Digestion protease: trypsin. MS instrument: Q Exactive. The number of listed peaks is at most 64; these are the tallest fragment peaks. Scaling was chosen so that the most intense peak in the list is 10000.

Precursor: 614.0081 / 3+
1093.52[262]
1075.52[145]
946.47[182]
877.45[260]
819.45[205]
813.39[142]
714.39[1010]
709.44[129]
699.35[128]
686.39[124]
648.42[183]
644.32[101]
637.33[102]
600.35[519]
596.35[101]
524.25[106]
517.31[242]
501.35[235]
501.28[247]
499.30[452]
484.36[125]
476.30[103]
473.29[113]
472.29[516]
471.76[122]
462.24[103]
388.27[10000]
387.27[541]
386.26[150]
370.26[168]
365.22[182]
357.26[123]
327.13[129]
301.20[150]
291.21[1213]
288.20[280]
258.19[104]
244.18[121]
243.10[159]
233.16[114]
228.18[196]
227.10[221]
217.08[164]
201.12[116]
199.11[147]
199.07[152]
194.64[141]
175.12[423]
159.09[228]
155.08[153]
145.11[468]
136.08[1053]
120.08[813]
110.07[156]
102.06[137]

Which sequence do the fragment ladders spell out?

From precursor m/z 614.0081 and charge 3+, the neutral mass comes to 1839.002 Da.

Here is the y series, read from the C-terminus and starting from water plus a proton (19.018):
y1 291.21: +272.19 = K(+144.10)
y2 388.27: +97.06 = P
y3 501.35: +113.08 = L/I
y4 648.42: +147.07 = F
Between the last y ion and the whole peptide (MH+): 1191.59 = a gap, left open

For the b series, read from the N-terminus and start from a proton (1.007):
b1 244.18: +243.17 = V with the terminal +144.10
b2 357.26: +113.08 = L/I
b3 472.29: +115.03 = D
b4 600.35: +128.06 = Q
b5 714.39: +114.04 = N
b6 877.45: +163.06 = Y
b8 1093.52: +216.07 = a gap (could be D + T, or E + S, in either order)

b 1093.52 plus y 648.42 differs from the neutral mass plus two protons by 99.08 = V

Sequence with mass gaps: [+144.1021]-VLDQNY[216.07]VFLPK[+144.1021]. L = Leu or Ile.

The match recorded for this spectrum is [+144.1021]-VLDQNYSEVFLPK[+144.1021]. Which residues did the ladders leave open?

- SE: calculated 216.075, observed 216.07
Its calculated mass is 1839.002 Da, and the precursor gives 1839.002.

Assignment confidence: confident, 99%
Peak assignments: 291.21 y_1; 388.27 y_2; 194.64 y_2^2+; 501.35 y_3; 648.42 y_4; 244.18 b_1; 357.26 b_2; 472.29 b_3; 600.35 b_4; 714.39 b_5; 877.45 b_6; 1093.52 b_8; 370.26 y_2-H2O; 946.47 b_7-H2O; 1075.52 b_8-H2O; 686.39 a_5; 199.07 int. SE-H2O; 217.08 int. SE; 102.06 imm(E); 120.08 imm(F); 136.08 imm(Y); 145.11 tag ion